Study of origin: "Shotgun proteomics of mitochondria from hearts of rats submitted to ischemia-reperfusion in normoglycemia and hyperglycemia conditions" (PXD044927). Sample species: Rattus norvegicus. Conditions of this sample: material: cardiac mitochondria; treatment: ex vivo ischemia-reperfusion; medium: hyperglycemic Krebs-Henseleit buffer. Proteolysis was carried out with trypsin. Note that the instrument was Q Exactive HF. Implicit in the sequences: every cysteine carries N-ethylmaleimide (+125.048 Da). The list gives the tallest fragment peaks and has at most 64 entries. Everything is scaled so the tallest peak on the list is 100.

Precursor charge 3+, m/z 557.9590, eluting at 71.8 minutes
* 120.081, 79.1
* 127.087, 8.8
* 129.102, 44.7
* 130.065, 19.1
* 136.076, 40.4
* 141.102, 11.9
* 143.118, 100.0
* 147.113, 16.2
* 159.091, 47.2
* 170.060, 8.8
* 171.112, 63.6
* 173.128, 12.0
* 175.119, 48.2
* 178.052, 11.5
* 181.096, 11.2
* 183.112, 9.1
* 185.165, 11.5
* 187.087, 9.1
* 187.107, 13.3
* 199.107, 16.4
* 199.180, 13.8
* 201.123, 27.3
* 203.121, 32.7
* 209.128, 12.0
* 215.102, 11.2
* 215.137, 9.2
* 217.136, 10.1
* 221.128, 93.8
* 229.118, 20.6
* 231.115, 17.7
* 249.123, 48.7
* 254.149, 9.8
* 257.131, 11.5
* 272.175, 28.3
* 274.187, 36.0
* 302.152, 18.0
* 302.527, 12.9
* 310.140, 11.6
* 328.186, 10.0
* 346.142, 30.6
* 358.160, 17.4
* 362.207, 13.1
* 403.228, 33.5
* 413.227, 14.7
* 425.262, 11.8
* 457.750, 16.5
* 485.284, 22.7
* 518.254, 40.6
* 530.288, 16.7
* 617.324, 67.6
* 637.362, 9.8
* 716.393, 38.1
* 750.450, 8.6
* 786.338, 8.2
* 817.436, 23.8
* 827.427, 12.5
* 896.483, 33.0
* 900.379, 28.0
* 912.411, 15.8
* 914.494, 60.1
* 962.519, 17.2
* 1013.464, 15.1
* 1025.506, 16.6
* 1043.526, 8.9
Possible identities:
#1 AVMVDLEPTVVDEVR (confidence 0.99)
Modified residues: none
Monoisotopic mass: 1670.8549 Da
Precursor error: +0.1 ppm
Share of listed intensity explained: 40%
Residues whose order the peaks leave open: A1-V2, V4-L6
Annotated peaks: 175.12: y1, 274.19: y2, 403.23: y3, 518.25: y4, 617.32: y5, 716.39: y6, 817.44: y7, 914.49: y8, 457.75: y8++, 1043.53: y9, 171.11: b2, 302.15: b3, 896.48: y8-H2O, 143.12: a2, 328.19: int VDL, 346.14: int MVD, 358.16: int DLE